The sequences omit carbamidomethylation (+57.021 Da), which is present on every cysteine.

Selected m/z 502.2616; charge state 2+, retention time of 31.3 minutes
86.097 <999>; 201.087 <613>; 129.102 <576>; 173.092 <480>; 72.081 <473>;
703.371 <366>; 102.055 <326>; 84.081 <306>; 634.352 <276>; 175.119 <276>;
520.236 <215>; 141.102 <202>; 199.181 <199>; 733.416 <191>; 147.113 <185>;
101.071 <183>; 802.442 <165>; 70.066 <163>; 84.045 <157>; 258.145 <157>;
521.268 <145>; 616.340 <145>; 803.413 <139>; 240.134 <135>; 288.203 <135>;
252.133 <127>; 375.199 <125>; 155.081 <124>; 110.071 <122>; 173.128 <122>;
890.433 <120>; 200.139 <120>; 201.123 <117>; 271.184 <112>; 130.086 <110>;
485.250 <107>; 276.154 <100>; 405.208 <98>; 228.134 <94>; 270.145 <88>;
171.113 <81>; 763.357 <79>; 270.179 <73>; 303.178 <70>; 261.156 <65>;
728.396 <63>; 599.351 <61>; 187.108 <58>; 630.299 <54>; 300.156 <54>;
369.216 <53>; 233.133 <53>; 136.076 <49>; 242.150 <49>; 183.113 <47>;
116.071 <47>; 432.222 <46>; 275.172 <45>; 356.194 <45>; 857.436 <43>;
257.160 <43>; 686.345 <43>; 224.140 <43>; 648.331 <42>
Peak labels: [(175.119, "y1 +R"), (432.222, "y3 +QE"), (803.413, "y7"), (890.433, "y8 +S"), (201.123, "b2 +IS"), (183.113, "b2-H2O"), (270.145, "b3-H2O"), (173.128, "a2"), (84.045, "imm. E-H2O"), (86.097, "imm. L/I"), (101.071, "imm. Q"), (102.055, "imm. E")]
Hits:
1) ISSGNIQER	fair, 75%

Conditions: Species of origin: Mus musculus. The sample: material: whole brain lysate immunoprecipitate; treatment: control IgG IP; extract: gel plug in-gel tryptic digest. Protease used: trypsin. Peptides were fragmented with HCD and the spectra were recorded on Q Exactive Plus.